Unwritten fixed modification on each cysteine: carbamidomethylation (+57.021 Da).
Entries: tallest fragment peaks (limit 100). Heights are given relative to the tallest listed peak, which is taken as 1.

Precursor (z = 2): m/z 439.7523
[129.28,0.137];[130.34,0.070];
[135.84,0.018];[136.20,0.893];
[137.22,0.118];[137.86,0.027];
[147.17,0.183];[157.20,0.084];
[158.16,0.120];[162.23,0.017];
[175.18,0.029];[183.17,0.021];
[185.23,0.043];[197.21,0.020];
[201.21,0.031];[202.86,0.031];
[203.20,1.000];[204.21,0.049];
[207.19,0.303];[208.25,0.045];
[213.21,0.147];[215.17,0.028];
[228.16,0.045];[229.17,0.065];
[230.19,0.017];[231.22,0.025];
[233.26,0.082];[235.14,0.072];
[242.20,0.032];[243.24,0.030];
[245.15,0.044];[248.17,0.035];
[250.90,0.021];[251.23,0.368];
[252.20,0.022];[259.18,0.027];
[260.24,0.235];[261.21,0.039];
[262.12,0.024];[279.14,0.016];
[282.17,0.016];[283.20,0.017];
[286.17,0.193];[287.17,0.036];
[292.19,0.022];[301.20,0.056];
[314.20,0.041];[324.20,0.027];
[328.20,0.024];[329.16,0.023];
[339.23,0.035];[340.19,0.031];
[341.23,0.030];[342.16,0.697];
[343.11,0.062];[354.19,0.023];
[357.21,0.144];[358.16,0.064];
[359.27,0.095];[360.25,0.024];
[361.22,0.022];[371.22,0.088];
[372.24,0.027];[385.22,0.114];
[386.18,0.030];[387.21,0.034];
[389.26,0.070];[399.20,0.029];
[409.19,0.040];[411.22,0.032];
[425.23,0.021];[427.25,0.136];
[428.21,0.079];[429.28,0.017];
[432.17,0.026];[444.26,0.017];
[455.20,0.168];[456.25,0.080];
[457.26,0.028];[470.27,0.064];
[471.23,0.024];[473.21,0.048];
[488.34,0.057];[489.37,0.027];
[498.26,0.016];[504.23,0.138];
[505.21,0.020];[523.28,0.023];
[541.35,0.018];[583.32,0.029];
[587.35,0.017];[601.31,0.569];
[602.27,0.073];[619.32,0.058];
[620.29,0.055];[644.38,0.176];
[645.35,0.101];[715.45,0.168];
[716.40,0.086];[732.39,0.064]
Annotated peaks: 147.17 -> y1 | 260.24 -> y2 | 359.27 -> y3 | 488.34 -> y4 | 644.38 -> y6 | 715.45 -> y7 | 235.14 -> b2 | 292.19 -> b3 | 619.32 -> b6 | 732.39 -> b7 | 242.20 -> y2-H2O | 470.27 -> y4-H2O | 601.31 -> b6-H2O | 207.19 -> a2 | 360.25 -> y3 13C | 602.27 -> b6-H2O 13C | 716.40 -> y7 13C
Plausible peptides:
#1 YAGVEVLK, 0.99
Modifications: none
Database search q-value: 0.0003
Species: Trichodesmium erythraeum
Order not fixed by the main ion series: none

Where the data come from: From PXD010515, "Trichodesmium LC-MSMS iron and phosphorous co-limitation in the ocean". In terms of species, the sample is from Trichodesmium erythraeum IMS101. Conditions of this sample: strain: IMS101. The protease here was trypsin. Acquisition instrument: Orbitrap Fusion. Fragment tolerance: 0.5 m/z.